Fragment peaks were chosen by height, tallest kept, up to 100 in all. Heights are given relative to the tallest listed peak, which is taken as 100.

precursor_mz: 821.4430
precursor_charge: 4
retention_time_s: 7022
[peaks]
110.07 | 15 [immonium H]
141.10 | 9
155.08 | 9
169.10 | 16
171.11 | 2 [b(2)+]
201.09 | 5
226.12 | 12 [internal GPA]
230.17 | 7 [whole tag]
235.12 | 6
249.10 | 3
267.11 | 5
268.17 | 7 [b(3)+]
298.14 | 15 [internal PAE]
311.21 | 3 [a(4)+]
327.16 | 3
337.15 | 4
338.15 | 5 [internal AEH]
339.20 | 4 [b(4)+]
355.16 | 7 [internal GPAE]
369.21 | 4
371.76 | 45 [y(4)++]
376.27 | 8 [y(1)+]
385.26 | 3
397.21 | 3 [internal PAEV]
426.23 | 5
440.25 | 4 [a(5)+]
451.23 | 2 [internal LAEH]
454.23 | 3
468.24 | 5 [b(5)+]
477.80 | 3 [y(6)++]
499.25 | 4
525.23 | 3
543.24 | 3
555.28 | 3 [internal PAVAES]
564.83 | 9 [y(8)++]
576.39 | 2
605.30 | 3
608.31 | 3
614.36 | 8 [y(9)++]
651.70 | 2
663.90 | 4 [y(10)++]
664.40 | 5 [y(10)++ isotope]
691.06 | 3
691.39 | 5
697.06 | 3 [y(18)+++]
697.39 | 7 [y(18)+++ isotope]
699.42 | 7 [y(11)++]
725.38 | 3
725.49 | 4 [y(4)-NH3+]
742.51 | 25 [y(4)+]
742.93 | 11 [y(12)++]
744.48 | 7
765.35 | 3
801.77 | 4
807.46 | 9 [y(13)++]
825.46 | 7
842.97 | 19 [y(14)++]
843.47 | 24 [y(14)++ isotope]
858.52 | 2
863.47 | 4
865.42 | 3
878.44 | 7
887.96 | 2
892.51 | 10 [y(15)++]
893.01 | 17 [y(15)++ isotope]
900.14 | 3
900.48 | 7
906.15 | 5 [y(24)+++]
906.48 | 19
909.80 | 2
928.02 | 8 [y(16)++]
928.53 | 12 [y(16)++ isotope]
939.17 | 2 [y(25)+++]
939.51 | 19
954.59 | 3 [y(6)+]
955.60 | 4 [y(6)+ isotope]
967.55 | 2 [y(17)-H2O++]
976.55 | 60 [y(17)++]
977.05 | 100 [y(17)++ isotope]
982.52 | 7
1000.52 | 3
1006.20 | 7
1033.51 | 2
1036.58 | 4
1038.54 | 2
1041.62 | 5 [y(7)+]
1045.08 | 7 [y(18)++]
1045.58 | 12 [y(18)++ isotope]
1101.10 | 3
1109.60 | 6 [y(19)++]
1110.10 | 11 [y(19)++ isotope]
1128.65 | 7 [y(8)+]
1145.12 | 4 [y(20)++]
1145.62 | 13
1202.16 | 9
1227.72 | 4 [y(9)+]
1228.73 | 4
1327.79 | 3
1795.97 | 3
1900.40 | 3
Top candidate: IGPAEVENALAEHPAVAESAVVSSPDPIRK[TMT6plex] - 99%
Calculated mass: 3281.7459 Da | Mass error: -0.9 ppm | Order not fixed by the main ion series: I1-G2, E7-L10, P25-D26, P27-R29

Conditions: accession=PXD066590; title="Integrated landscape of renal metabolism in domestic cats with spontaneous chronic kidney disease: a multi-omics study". Sample source (organism): Felis catus. Sample conditions: material: kidney cortex. The peptides come from proteins digested with trypsin. Instrument: Orbitrap Fusion Lumos.